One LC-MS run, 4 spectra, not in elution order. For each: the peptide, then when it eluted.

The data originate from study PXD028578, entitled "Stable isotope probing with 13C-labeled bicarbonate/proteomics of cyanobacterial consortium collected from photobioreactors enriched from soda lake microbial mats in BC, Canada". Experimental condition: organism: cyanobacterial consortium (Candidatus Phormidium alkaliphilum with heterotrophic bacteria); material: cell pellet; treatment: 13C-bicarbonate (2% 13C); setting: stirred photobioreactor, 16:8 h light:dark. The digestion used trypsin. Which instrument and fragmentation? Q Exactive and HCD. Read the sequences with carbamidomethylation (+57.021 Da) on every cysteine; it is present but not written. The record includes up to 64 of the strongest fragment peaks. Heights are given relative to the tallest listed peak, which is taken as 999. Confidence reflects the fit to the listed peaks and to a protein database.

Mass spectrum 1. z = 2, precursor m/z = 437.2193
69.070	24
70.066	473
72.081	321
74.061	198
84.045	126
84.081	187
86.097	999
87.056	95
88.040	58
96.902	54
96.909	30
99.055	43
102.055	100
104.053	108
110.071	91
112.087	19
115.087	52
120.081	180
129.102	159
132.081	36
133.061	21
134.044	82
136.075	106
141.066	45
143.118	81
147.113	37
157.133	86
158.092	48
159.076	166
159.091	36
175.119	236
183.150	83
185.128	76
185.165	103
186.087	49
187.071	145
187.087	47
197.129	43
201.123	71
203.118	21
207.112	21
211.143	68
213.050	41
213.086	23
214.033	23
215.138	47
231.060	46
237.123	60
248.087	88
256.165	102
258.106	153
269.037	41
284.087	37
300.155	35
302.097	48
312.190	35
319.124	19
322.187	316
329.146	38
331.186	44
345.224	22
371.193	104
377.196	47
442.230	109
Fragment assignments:
  86.10 immonium L/I
  87.06 immonium N
  88.04 a1
  134.04 y1
  159.08 a2
  187.07 b2
  231.06 y2-NH3
  248.09 y2
  256.17 int. AAI
  258.11 b3
  302.10 y3-NH3
  319.12 y3
  371.19 b4
  442.23 b5
Suggested sequence: DAAIAIAND
Match probability: 99%
Retention time: 126.6 min

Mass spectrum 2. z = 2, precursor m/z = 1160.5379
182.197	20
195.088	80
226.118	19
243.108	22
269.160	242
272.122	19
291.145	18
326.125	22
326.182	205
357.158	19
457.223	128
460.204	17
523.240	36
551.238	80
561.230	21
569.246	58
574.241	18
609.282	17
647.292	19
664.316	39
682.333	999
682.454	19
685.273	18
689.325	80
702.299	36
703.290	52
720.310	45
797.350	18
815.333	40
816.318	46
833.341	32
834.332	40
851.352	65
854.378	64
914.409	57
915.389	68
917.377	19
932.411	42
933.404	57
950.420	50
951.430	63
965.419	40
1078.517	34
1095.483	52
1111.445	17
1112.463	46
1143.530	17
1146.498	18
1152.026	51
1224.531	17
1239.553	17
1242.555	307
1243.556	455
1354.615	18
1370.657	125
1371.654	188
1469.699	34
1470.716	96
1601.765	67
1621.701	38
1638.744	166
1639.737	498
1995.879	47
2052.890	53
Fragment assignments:
  195.09 int. GH
  226.12 int. PQ
  243.11 int. NQ
  269.16 y2
  272.12 b3-H2O
  326.13 int. MGH
  326.18 y3
  357.16 int. PQM
  457.22 y4
  460.20 b5-H2O
  551.24 int. PQMGH
  561.23 int. PYQGD
  574.24 b6-H2O
  682.33 y6
  702.30 b7-H2O
  703.29 b7-NH3
  720.31 b7
  797.35 y7
  833.34 b8-H2O
  834.33 b8-NH3
  851.35 b8
  854.38 y8
  932.41 b9-H2O
  933.40 b9-NH3
  950.42 b9
  965.42 y9-NH3
  1078.52 b10
  1152.03 prec-NH3++
  1224.53 y11-H2O
  1242.56 y11
  1243.56 y11 13C
  1370.66 y12
  1371.65 y12 13C
  1469.70 y13
  1621.70 b15-NH3
  1638.74 b15
Suggested sequence: TTSTSNQMVKPYQGDPQMGHL
Match probability: 99%
Retention time: 96.8 min

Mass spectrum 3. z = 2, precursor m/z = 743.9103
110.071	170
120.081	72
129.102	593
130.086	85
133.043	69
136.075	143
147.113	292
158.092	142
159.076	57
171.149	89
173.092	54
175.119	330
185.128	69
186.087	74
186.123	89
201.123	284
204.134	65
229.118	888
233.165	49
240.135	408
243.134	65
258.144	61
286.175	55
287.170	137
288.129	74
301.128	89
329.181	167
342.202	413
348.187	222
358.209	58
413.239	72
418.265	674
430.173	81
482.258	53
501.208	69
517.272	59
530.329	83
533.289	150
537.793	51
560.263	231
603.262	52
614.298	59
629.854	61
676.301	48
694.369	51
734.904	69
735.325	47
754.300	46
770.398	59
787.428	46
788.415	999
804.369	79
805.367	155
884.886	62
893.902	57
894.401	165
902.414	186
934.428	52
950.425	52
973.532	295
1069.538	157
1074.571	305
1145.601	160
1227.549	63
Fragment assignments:
  129.10 y1-H2O
  130.09 y1-NH3
  147.11 y1
  159.08 int. TG
  173.09 int. AT
  185.13 int. LA
  186.12 int. GK
  201.12 a2
  229.12 b2
  243.13 int. EL
  286.18 int. LAT
  287.17 int. TGK
  342.20 b3
  358.21 int. ATGK
  413.24 b4
  418.27 y4
  533.29 y5
  537.79 y11++
  629.85 y13++
  694.37 y14++
  734.90 prec-H2O++
  770.40 y8-H2O
  788.42 y8
  973.53 y10
  1074.57 y11
  1145.60 y12
Suggested sequence: VELATGKPGTN[Deamidated]TGLK
Match probability: 98%
Retention time: 72.3 min

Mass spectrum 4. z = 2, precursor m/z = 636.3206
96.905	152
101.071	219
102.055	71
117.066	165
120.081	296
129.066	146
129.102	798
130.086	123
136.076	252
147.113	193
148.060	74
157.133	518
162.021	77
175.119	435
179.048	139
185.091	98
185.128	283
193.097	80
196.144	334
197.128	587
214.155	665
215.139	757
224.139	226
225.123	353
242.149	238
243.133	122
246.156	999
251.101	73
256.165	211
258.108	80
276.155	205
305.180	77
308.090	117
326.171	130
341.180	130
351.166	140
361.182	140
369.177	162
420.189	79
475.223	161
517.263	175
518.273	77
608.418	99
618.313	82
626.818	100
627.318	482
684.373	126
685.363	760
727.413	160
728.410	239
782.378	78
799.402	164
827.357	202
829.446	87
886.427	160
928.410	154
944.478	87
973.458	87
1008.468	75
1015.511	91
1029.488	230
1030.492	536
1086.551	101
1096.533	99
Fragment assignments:
  101.07 a1
  175.12 y1
  214.16 a2
  224.14 b2-H2O
  225.12 b2-NH3
  242.15 b2
  246.16 y2
  361.18 y3
  369.18 b4-NH3
  475.22 y4
  627.32 prec-H2O++
  685.36 y6
  782.38 y7-NH3
  799.40 y7
  886.43 y8
  973.46 y9
  1008.47 b10-H2O
  1030.49 y10
Suggested sequence: QLGSSNPLNN[Deamidated]AR
Match probability: 99%
Retention time: 78.3 min